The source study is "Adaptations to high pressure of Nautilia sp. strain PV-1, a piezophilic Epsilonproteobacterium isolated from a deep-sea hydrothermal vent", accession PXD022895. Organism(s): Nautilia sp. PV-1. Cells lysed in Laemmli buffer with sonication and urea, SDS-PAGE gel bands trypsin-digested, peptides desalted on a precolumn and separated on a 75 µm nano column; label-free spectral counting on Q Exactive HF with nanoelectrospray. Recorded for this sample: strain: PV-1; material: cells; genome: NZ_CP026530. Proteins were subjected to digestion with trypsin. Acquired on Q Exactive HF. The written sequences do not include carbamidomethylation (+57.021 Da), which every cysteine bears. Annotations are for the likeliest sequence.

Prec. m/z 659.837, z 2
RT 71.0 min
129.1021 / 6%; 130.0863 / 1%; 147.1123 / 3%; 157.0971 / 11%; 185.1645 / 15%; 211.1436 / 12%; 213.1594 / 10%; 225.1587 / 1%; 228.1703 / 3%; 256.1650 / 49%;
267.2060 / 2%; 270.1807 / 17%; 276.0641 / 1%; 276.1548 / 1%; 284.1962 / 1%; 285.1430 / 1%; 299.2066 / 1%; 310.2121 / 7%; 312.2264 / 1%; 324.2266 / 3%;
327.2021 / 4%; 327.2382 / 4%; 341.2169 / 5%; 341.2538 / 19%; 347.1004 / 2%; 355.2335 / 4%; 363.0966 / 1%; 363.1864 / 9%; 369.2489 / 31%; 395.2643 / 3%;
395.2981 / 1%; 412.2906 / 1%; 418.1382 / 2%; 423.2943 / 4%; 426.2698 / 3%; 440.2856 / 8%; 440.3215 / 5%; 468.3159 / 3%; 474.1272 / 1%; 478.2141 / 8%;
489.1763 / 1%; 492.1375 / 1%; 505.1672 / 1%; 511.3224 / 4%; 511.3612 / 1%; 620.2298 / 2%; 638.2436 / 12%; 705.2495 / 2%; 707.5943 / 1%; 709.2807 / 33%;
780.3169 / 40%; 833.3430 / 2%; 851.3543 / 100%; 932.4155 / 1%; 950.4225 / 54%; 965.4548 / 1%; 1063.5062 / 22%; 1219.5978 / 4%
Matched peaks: 147.1123 is y1 | 276.1548 is y2 | 363.1864 is y3 | 478.2141 is y4 | 638.2436 is y5 | 709.2807 is y6 | 780.3169 is y7 | 851.3543 is y8 | 950.4225 is y9 | 1063.5062 is y10 | 1219.5978 is y12 | 157.0971 is b2 | 256.1650 is b3 | 369.2489 is b4 | 468.3159 is b5 | 130.0863 is y1-NH3 | 620.2298 is y5-H2O | 833.3430 is y8-H2O | 932.4155 is y9-H2O | 129.1021 is a2 | 228.1703 is a3 | 341.2538 is a4 | 440.3215 is a5 | 185.1645 is internal VL-CO | 213.1594 is internal VL | 270.1807 is internal GVL | 276.0641 is internal CD | 284.1962 is internal LVA | 312.2264 is internal VLV | 347.1004 is internal ACD | 355.2335 is internal LVAA | 363.0966 is internal CDS | 418.1382 is internal AACD | 492.1375 is internal CDSE
Proposed peptide: VGVLVAAACDSEK
Assignment confidence: firm, 99%
Not ruled out: -
Mods: only the fixed ones
Formula: C55H95N15O20S
Bond coverage: 12 of 12
Neutral mass: 1317.659 Da
Order taken from the database: none